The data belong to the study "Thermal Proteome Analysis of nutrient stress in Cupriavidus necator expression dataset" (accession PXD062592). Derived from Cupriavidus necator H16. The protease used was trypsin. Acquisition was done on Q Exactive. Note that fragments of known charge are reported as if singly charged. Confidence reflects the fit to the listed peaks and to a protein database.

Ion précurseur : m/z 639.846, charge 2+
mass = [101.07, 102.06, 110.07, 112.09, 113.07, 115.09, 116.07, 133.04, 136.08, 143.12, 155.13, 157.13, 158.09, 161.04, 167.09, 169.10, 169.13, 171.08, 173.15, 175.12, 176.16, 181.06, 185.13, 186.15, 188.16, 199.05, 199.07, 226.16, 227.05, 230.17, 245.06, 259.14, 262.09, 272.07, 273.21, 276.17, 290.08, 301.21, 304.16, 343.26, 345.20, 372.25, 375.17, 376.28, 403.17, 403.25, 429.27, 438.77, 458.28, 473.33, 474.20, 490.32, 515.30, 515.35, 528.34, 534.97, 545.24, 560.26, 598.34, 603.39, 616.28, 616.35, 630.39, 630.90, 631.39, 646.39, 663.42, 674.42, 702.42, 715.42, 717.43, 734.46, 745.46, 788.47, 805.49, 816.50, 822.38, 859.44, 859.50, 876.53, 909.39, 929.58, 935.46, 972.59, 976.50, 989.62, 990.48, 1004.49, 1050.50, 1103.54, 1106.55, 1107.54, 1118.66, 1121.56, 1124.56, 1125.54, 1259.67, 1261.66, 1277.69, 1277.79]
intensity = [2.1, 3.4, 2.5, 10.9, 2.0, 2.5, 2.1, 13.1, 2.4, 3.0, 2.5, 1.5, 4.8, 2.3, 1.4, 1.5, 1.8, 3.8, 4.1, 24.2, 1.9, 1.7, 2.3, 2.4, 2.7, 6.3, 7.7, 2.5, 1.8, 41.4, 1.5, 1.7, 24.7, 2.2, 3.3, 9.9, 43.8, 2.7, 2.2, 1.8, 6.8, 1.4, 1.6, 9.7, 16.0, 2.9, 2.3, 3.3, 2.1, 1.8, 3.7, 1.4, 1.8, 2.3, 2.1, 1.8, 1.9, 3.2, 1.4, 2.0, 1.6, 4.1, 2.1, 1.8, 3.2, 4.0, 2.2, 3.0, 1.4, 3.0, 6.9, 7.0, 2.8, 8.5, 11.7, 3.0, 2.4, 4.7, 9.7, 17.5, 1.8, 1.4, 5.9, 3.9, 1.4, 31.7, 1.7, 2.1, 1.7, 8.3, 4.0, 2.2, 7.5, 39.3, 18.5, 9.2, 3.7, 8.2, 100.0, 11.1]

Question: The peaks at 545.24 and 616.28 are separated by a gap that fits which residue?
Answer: A difference of 71.04 is observed; it matches alanine (A), residue mass 71.04.

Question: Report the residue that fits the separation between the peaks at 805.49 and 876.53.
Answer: Subtraction gives 71.04, which matches the residue mass of alanine (A) (71.04).

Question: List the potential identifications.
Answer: C(+57.02)ELAAAMK(+229.16)R
Confidence in the match: 0.99

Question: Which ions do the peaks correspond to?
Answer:
immonium E: 102.06
immonium R-NH3: 112.09
a1: 133.04
y1-NH3: 158.09
y1: 175.12
cleaved tag: 230.17
a2: 262.09
b2-H2O: 272.07
b2: 290.08
a3: 375.17
b3: 403.17
y5 2+: 403.25
y6 2+: 438.77
b4: 474.20
y2-NH3: 515.35
b5: 545.24
b6: 616.28
int AAMK(+229.16): 631.39
y3-NH3: 646.39
y3: 663.42
y4-NH3: 717.43
y4: 734.46
y5-NH3: 788.47
y5: 805.49
y6-NH3: 859.50
y6: 876.53
y7-NH3: 972.59
y7: 989.62
y8: 1118.66

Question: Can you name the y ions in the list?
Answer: y1, y3, y4, y5, y6, y7 and y8.

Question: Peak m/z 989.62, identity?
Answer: Peak at m/z 989.62, assigned y7: the last 7 residues (LAAAMKR), charge 1+.